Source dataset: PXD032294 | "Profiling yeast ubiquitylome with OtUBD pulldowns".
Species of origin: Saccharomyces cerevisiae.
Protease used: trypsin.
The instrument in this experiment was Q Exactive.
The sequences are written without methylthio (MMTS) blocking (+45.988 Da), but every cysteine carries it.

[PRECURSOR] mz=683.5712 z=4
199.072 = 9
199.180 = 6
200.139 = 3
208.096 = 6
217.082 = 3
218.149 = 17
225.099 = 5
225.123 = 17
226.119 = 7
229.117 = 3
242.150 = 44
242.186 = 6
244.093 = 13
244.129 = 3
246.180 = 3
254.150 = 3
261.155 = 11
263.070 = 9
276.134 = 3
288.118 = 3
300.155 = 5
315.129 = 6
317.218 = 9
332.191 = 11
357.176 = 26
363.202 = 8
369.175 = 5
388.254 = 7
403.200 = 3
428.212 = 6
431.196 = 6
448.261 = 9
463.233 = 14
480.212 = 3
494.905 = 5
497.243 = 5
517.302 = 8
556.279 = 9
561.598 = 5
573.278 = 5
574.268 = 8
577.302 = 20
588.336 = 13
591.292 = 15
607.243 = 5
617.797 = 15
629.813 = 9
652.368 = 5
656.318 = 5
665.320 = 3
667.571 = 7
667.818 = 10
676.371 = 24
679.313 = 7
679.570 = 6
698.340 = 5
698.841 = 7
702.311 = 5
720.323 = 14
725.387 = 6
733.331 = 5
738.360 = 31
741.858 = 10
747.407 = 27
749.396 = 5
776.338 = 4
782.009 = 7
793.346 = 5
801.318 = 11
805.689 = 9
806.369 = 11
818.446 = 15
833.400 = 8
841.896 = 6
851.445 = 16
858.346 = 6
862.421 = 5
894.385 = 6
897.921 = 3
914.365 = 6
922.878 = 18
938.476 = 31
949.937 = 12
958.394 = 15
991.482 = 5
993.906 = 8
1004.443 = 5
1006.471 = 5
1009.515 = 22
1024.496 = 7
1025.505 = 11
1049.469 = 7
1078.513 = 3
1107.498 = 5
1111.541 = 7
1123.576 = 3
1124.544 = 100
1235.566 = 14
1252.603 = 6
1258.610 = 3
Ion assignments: {"b_2-CH4SO": 199.072, "y_2-H2O": 200.139, "y_2": 218.149, "internal AVA": 242.150, "b_2": 263.070, "internal SEA": 288.118, "internal EAV": 300.155, "y_3": 317.218, "y_7^2": 363.202, "y_4": 388.254, "y_14^3": 494.905, "y_5": 517.302, "y_11^2": 556.279, "y_16^3": 561.598, "y_6": 588.336, "b_5": 607.243, "y_12^2": 629.813, "parent-CH4SO^4": 667.571, "parent-CH4SO^4 iso1": 667.818, "parent-NH3^4": 679.313, "parent-NH3^4 iso1": 679.570, "y_13^2": 698.340, "y_13^2 iso1": 698.841, "b_6-H2O": 702.311, "b_6": 720.323, "y_7": 725.387, "y_14-NH3^2": 733.331, "y_14^2": 741.858, "b_21^3": 782.009, "b_22^3": 805.689, "y_15^2": 806.369, "b_7": 833.400, "y_16^2": 841.896, "y_17-NH3^2": 897.921, "y_18^2": 949.937, "y_19^2": 1006.471, "b_9": 1049.469, "y_11": 1111.541, "y_12": 1258.610}
Sequence: M(ox)DTDKLISEAESHFSQGNHAEAVAK
Confidence: near certain
PTMs: oxidation on M1 | Molecular formula: C114H179N33O43S | Calculated mass: 2730.2555 Da | Mass error: +0.1 ppm | Intensity explained: 33% | Bond coverage: 16 of 24 | Protein match: [PIN+] prion protein RNQ1 (RNQ1, P25367) | Position in protein: 1-25 | Protein's organism: Saccharomyces cerevisiae | Order not fixed by the main ion series: M1-D2, T3-K5, S8-E9, S15-N18, A24-K25